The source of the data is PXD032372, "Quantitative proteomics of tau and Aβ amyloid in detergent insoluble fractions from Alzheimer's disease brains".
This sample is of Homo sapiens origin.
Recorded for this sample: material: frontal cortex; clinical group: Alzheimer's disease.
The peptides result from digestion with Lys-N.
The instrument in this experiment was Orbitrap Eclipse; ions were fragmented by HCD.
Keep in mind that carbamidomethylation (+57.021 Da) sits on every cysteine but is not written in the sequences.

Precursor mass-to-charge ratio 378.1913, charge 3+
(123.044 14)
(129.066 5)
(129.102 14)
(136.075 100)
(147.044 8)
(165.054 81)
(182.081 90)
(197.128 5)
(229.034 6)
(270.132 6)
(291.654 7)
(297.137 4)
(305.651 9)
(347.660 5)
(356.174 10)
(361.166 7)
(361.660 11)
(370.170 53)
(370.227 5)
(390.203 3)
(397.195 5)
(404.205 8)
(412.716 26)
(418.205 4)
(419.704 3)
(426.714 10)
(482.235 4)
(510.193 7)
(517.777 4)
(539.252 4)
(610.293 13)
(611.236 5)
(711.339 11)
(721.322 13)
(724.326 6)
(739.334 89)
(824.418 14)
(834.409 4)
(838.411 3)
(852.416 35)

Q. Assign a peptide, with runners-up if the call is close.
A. KTDHGAEIVY 99%

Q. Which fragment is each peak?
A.
mz,ion
136.075,imm. Y
182.081,y1
739.334,b7
370.170,b7 2+
852.416,b8
824.418,a8
610.293,b6
721.322,b7-H2O
711.339,a7
361.660,b7-NH3 2+
426.714,b8 2+
305.651,b6 2+
361.166,b7-H2O 2+
270.132,b5 2+
129.066,internal GA
297.137,b6-NH3 2+
834.409,b8-H2O
539.252,b5
418.205,b8-NH3 2+
482.235,b4

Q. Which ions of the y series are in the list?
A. y1.

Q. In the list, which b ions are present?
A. b4, b5, b6, b7 and b8.